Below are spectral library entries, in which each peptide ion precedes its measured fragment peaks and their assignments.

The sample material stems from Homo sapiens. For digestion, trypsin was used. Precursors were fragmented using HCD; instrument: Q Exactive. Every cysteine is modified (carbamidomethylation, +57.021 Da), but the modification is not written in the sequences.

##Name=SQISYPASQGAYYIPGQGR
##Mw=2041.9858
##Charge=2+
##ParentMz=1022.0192
m/z       height    Ion
144.068   2
162.743   4
162.853   4
162.880   3
168.068   2
169.100   4
175.122   7         y1
181.062   4
198.092   2         b2-H2O
199.074   2         b2-NH3
201.126   4         IS internal
204.089   6
204.133   2
212.614   6
216.100   40        b2
217.101   3
232.141   4         y2
243.144   2
251.108   3
255.595   2
262.090   5
272.177   4
311.177   4         b3-H2O
312.161   3         b3-NH3
329.184   10        b3
334.146   4
346.181   3
366.157   2
369.190   2
380.198   2
381.195   3
384.193   5         PASQ internal
398.206   17        b4-H2O
411.171   3
416.221   8         b4
430.181   2
447.238   3
448.190   3
497.256   5         y5-NH3
506.234   3
512.249   4         PASQGA internal
514.279   83        y5
514.454   4
516.273   4
524.252   3
533.267   3
543.273   4
551.297   2
561.267   6         b5-H2O
579.284   4         b5
605.304   3         y11++
610.295   2
623.329   3
625.324   3
627.363   12        y6
653.294   2
675.320   4
732.874   10        y14++
745.355   2
755.367   3
790.429   12        y7
791.876   3
814.402   3         y15++
831.476   7
831.997   11
832.462   4
835.901   6
836.427   4
838.384   4
839.404   5
926.476   6
951.448   6
953.499   11        y8
980.510   8
991.496   3
1004.488  8
1005.464  7
1006.477  8
1013.016  3         prec-H2O++
1013.486  8         prec-NH3++
1015.486  3
1024.516  4         y9
1081.568  19        y10
1098.447  3
1150.544  3
1209.585  7         y11
1211.547  5
1296.663  15        y12
1297.616  8
1311.628  4
1367.671  6         y13
1464.714  100       y14
1582.681  4
1627.773  8         y15
1670.815  8
1671.758  3
1714.788  10        y16
Estimated confidence: 0.99

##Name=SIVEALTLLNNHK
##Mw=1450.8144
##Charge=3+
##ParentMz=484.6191
m/z       height    Ion
104.054   18
110.073   8         immonium H
120.082   31
121.072   20
121.094   14
121.325   7
121.342   4
129.103   12        y1-H2O
130.087   9         y1-NH3
136.077   23
147.114   19        y1
157.135   5
159.093   9
166.088   6
171.149   4
173.098   8
173.130   100       a2
175.121   79
183.151   10
187.109   19
197.132   8
201.089   8
201.126   41        b2
202.819   4
211.146   18
213.162   4
214.156   5
229.117   20
230.129   6
233.168   6
235.109   5
257.163   15
260.199   11
263.142   5
274.193   10
288.207   10
300.160   20        VEA internal
300.913   5
300.978   6
310.217   18
331.237   7
398.214   6         y3
403.233   6
424.281   5
450.271   5
466.321   12
467.304   74
471.308   5
494.307   25
495.297   13
512.266   5         y4
513.306   13
514.294   5
593.375   21
625.346   13        y5
626.362   8         y11++
738.421   11        y6
742.391   5
754.417   7
759.364   21
760.379   5
767.368   8
807.463   7
822.457   7         y7-NH3
839.471   19        y7
840.487   10
858.441   5
1023.604  9         y9
Estimated confidence: 0.99

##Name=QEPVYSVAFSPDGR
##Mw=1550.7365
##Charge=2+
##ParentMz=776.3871
m/z       height    Ion
110.072   30
115.088   15
120.083   40        immonium F
129.103   39
130.067   16
130.087   15
133.044   15
136.077   54        immonium Y
147.114   24
169.135   54
171.115   13
173.131   17
175.121   33        y1
179.051   17
183.115   10
185.167   21
195.080   11
197.132   40
199.111   12
201.126   31
212.105   28
212.534   13
213.091   19
213.164   18
215.142   17
226.120   31
228.137   30
229.122   11
230.118   44        a2
232.143   42        y2
240.098   34        b2-H2O
241.087   16        b2-NH3
243.143   10
258.113   27        b2
270.109   13
294.185   12
301.195   11
306.149   11        AFS internal
314.167   10
338.138   12        b3-NH3
341.150   12
360.193   15
377.149   41
409.212   15
427.202   11        y4-NH3
437.211   27        b4-NH3
444.229   18        y4
447.237   11
504.308   11
531.260   28        y5
548.289   14
566.264   10
576.326   10
600.285   10        b5-NH3
602.269   15
610.351   70
617.328   13
639.326   11        y12-NH3++
647.843   12        y12++
648.321   12
675.870   18
678.323   34        y6
679.337   10
705.358   10
711.862   11
712.396   19
719.364   11
732.369   14
733.386   18
749.360   75        y7
750.376   34
754.398   18
758.383   29
759.372   27
767.384   39        prec-H2O++
767.889   42        prec-H2O++ isotope
786.385   16        b7-NH3
791.413   18
821.922   36
827.399   18
832.445   14
848.440   41        y8
849.424   32
850.416   10
867.480   38
908.548   16
935.464   79        y9
948.473   13
966.445   10
1060.561  12
1094.547  10
1098.524  75        y10
1099.542  34
1134.534  14
1135.555  14
1219.710  54
1220.669  19
1224.607  16
1225.552  14
1294.659  100       y12
Estimated confidence: 0.99

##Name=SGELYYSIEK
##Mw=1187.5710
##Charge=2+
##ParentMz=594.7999
m/z       height    Ion
84.045    16        immonium E-H2O
84.082    28        immonium K-NH3
86.097    100       immonium L/I
87.057    6
101.072   16
102.056   42        immonium E
104.054   9
110.073   26
115.088   6
117.067   12        a2
120.082   18
127.088   18
129.103   38        y1-H2O
130.052   5
130.088   14        y1-NH3
133.044   6
136.077   80        immonium Y
145.062   44        b2
147.115   33        y1
159.117   14
169.100   5
173.131   11
175.091   8
175.122   26
181.099   22
183.151   6
187.074   11
187.110   15
187.147   8
197.136   6
199.183   8
201.126   11
202.084   6
211.987   8
215.141   10
217.086   7
226.122   10
235.116   7
240.139   6
243.137   12
246.113   6         a3
249.164   6
256.095   5         b3-H2O
258.148   16        y2-H2O
274.106   58        b3
276.162   17
288.208   12
292.133   21
307.147   5
313.156   8
319.177   10
322.190   45
331.167   6
359.205   9
387.192   9         b4
389.246   7         y3
396.165   5
432.267   15
464.235   5
476.278   24        y4
500.280   8
509.244   7
521.224   7
524.252   8
531.330   8
537.793   8
538.278   6
551.243   28
551.737   6
573.255   17
577.288   9
586.289   7         prec-NH3++
628.343   8
632.373   12
639.340   34        y5
640.351   11
654.312   6
664.358   5
686.323   6
728.393   5
731.448   6
739.351   7
746.423   36
747.411   7
751.394   12
802.407   48        y6
849.447   6
859.511   14
868.463   33
889.494   9
898.468   27        y7-NH3
899.454   9
915.491   28        y7
946.527   7
976.526   13
977.517   7
985.494   8
1003.560  27
1009.500  6
1090.600  18
Estimated confidence: 0.99